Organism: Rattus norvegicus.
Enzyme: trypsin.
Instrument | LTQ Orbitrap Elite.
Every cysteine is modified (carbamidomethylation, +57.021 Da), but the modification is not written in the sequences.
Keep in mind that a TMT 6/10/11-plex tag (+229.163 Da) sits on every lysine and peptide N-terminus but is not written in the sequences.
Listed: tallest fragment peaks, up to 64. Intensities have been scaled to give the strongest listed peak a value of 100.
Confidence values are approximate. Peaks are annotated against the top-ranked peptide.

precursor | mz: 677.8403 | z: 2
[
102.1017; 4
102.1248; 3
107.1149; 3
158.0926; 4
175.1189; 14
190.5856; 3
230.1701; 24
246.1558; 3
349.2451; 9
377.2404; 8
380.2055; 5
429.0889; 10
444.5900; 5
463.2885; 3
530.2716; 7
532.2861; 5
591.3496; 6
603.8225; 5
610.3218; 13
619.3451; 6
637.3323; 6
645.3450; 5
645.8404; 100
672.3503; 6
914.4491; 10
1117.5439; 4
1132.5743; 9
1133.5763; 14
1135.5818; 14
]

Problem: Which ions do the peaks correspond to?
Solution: 175.1189 = y1 +R, 246.1558 = y2 +A, 532.2861 = y5 +ANT, 377.2404 = b1 +F, 619.3451 = b3 +NQ, 158.0926 = y1-NH3, 914.4491 = y9-CH4SO, 349.2451 = a1, 463.2885 = a2, 591.3496 = a3, 645.8404 = parent-CH4SO^2, 230.1701 = intact tag

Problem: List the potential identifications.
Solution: FNQGM[Oxidation]ANTAR [0.99]